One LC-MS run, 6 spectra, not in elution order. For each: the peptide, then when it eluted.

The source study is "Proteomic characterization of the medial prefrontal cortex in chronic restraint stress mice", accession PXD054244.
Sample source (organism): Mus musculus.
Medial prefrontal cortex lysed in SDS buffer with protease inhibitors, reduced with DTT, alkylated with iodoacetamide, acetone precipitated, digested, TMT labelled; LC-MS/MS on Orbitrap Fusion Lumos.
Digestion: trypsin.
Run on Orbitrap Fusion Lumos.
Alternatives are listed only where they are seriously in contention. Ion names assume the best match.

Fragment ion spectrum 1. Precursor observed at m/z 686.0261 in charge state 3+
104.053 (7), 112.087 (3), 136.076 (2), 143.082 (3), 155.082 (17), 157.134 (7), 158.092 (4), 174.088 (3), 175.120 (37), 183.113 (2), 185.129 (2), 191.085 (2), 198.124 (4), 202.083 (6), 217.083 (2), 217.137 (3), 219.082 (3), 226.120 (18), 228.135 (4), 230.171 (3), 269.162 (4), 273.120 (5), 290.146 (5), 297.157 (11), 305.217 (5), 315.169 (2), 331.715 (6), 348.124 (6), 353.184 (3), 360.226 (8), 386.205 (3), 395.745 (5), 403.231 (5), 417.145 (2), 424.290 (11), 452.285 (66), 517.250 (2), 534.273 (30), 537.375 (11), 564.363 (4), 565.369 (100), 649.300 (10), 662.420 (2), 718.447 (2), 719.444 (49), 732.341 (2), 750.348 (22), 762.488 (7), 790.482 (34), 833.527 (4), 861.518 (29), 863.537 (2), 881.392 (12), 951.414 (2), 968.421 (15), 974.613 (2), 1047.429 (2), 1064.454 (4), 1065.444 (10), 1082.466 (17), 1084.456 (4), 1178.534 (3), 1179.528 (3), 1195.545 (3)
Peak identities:
ion	m/z
y1	175.120
y2	290.146
y3	403.231
y4	534.273
y5	649.300
y6	750.348
y7	881.392
y8	968.421
y9	1082.466
y10	1195.545
b1	452.285
b2	565.369
b3	662.420
b4	719.444
b5	790.482
b6	861.518
y1-NH3	158.092
y2-NH3	273.120
y3-NH3	386.205
y4-NH3	517.250
y6-H2O	732.341
y9-H2O	1064.454
y9-NH3	1065.444
a1	424.290
a2	537.375
a5	762.488
a6	833.527
int AA	143.082
int PG	155.082
int AL-CO	157.134
int NS-CO	174.088
int AL	185.129
int SM-CO	191.085
int NS	202.083
int TD	217.083
int SM	219.082
int PGA	226.120
int LN	228.135
int PGAA	297.157
int LNS	315.169
int MTD	348.124
Imm-M	104.053
Imm-R-NH3	112.087
cleaved tag	305.217
Top hit: [TMTpro]-FIPGAALNSMTDMLDR [99%]
Eluted at 57.9 min

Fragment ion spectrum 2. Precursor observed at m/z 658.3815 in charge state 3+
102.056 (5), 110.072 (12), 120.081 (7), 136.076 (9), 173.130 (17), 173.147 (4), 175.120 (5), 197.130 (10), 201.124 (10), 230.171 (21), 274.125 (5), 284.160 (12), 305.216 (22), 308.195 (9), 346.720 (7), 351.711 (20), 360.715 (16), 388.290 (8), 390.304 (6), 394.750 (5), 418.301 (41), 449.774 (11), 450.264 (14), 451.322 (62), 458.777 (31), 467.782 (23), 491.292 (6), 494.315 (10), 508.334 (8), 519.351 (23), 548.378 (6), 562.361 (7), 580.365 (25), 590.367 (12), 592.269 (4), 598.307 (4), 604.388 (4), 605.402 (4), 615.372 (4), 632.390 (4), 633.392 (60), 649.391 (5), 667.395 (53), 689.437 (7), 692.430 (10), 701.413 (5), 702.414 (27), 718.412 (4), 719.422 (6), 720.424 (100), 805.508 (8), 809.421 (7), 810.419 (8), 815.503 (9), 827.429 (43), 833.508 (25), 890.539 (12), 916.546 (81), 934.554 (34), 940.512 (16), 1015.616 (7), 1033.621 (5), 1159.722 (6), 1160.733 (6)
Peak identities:
ion	m/z
y1	451.322
y2	580.365
y3	667.395
y4	827.429
y5	940.512
b1	418.301
b2	519.351
b3	633.392
b4	720.424
b5	833.508
b6	934.554
b7	1033.621
y3-H2O	649.391
y4-H2O	809.421
b4-H2O	702.414
b5-H2O	815.503
b6-H2O	916.546
b7-H2O	1015.616
a1	390.304
a3	605.402
a4	692.430
a5	805.508
int SL-CO	173.130
int SL	201.124
int LC[Carbamidomethyl]	274.125
Imm-E	102.056
cleaved tag	305.216
Top hit: [TMTpro]-ITNSLTVLC[Carbamidomethyl]SEK[TMTpro] [99%]
Eluted at 44.5 min

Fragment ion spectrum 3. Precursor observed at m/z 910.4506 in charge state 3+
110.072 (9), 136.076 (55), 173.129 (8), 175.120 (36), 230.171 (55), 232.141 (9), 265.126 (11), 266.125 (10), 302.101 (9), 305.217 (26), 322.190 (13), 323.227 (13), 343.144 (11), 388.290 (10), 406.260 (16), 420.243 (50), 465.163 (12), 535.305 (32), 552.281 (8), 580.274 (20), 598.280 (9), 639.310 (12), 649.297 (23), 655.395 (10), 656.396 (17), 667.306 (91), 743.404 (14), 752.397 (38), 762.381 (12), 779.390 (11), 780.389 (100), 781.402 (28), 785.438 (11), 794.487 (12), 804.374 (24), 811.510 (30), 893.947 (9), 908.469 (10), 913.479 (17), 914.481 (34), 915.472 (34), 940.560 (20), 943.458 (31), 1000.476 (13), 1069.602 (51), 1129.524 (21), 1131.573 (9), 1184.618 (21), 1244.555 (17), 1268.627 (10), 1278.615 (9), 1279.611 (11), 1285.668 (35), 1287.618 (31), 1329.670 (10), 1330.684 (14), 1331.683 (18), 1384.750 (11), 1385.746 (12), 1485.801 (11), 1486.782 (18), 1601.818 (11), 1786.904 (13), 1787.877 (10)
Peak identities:
ion	m/z
y1	175.120
y2	322.190
y4	811.510
y4++	406.260
y5	940.560
y6	1069.602
y6++	535.305
y7	1184.618
y8	1285.668
y9	1384.750
y10	1485.801
y10++	743.404
y13	1786.904
y13++	893.947
b1	420.243
b2	580.274
b3	667.306
b4	780.389
b5	943.458
b6	1000.476
b7	1129.524
b8	1244.555
y4-NH3	794.487
b3-H2O	649.297
b4-H2O	762.381
a2	552.281
a3	639.310
a4	752.397
int GED	302.101
int YGED	465.163
Imm-Y	136.076
cleaved tag	305.217
y9 iso1	1385.746
Top hit: [TMTpro]-DC[Carbamidomethyl]SIYGEDTVTDEEGK[TMTpro]FR [99%]
Eluted at 37.4 min

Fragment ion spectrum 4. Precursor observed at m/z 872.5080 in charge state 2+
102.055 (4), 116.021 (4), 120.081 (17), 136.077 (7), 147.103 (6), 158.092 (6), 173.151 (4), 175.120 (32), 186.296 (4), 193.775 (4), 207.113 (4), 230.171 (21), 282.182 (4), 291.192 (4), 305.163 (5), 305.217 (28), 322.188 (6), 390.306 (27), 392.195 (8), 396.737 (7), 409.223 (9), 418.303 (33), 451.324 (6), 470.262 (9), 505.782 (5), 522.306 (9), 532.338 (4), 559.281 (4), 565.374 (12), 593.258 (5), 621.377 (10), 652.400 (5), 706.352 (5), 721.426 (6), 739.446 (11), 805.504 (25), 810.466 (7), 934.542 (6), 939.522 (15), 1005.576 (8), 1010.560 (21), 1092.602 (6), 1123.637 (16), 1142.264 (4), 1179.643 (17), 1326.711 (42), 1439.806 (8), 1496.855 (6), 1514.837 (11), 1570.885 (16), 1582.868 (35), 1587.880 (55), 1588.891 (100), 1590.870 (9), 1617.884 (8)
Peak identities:
ion	m/z
y1	175.120
y2	322.188
y3	409.223
y4	522.306
y5	621.377
y7	805.504
y8	934.542
y9	1005.576
y10	1092.602
y11	1179.643
y12	1326.711
b1	418.303
b2	565.374
b3	652.400
b4	739.446
b5	810.466
b6	939.522
b7	1010.560
b8	1123.637
y1-NH3	158.092
y2-NH3	305.163
y3-NH3	392.195
b4-H2O	721.426
a1	390.306
Imm-E	102.055
Imm-F	120.081
cleaved tag	305.217
Top hit: [TMTpro]-IFSSAEALVLSFR [99%]
Eluted at 60.4 min

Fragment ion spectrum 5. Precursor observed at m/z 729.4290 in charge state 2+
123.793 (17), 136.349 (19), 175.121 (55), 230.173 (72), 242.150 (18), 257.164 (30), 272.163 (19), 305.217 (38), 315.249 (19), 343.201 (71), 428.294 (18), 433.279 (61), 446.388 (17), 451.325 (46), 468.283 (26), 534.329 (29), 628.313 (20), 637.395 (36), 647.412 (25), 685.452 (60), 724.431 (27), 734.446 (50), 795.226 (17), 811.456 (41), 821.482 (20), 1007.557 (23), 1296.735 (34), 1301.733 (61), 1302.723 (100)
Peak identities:
ion	m/z
y1	451.325
y3	637.395
y4	724.431
y5	811.456
b1	433.279
b2	534.329
b3	647.412
b4	734.446
b5	821.482
b7	1007.557
cleaved tag	305.217
Top hit: [TMTpro]-QTLSSGEK[TMTpro] [99%]
Eluted at 23.4 min

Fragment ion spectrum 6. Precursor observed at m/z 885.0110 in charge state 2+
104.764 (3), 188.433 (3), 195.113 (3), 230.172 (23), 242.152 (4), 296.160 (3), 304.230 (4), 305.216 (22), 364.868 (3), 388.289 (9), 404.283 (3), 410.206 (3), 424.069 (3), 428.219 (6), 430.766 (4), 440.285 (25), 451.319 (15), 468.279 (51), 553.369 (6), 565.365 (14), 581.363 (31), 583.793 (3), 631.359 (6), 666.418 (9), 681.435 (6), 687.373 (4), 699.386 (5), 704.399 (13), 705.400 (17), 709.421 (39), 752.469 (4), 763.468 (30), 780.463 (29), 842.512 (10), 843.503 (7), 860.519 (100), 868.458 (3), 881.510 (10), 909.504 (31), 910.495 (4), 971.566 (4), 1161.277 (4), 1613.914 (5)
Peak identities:
ion	m/z
y1	451.319
y2	565.365
y3	666.418
y4	763.468
y5	860.519
y5++	430.766
b1	468.279
b2	581.363
b3	709.421
b4	780.463
b5	909.504
y5-H2O	842.512
y5-NH3	843.503
y6-H2O	971.566
a1	440.285
a2	553.369
a3	681.435
a4	752.469
a5	881.510
int PP	195.113
int IQ	242.152
int PPT	296.160
int PPTN	410.206
cleaved tag	305.216
Top hit: [TMTpro]-YIQAEPPTNK[TMTpro] [99%]
Eluted at 30.6 min